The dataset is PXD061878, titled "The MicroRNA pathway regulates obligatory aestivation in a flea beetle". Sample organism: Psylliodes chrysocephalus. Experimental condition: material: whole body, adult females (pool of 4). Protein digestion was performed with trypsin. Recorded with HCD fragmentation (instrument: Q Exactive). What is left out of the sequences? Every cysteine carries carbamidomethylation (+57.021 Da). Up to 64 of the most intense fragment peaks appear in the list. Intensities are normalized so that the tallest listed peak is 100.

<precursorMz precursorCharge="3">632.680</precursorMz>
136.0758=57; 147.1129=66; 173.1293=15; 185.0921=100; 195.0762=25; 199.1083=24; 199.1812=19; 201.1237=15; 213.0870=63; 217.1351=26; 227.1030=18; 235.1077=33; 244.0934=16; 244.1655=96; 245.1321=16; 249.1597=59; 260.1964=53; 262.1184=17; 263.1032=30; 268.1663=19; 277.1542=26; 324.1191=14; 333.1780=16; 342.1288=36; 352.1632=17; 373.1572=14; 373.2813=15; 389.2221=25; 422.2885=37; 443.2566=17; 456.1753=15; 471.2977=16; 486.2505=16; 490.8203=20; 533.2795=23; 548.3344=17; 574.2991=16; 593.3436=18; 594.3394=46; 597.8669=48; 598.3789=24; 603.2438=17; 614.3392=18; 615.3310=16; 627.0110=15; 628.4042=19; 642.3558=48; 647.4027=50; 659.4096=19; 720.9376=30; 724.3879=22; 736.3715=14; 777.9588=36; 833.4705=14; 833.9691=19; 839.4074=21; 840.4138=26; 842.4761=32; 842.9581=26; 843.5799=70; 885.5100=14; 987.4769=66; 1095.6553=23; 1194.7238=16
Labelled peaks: [(147.1129, "y1"), (260.1964, "y2"), (373.2813, "y3"), (843.5799, "y7"), (422.2885, "y7^2+"), (490.8203, "y8^2+"), (1095.6553, "y9"), (548.3344, "y9^2+"), (1194.7238, "y10"), (597.8669, "y10^2+"), (647.4027, "y11^2+"), (720.9376, "y12^2+"), (777.9588, "y13^2+"), (842.4761, "y14^2+"), (594.3394, "y15^3+"), (213.0870, "b2"), (342.1288, "b3"), (456.1753, "b4"), (603.2438, "b5"), (833.4705, "y14-H2O^2+"), (833.9691, "y14-NH3^2+"), (195.0762, "b2-H2O"), (324.1191, "b3-H2O"), (185.0921, "a2"), (627.0110, "precursor-NH3^3+"), (199.1083, "internal PE-CO"), (227.1030, "internal PE"), (244.0934, "internal EN"), (262.1184, "internal NF"), (352.1632, "internal VDH"), (471.2977, "internal PFII")]
Peptide call: DPENFVVDHPFIIILK, very high, 99%
Chemical formula: C91H138N20O24; Calculated mass: 1895.0193 Da; Backbone bonds with an ion: 12 of 15; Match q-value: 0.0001; Organism: Psylliodes chrysocephalus; Observed mass: 1895.018 Da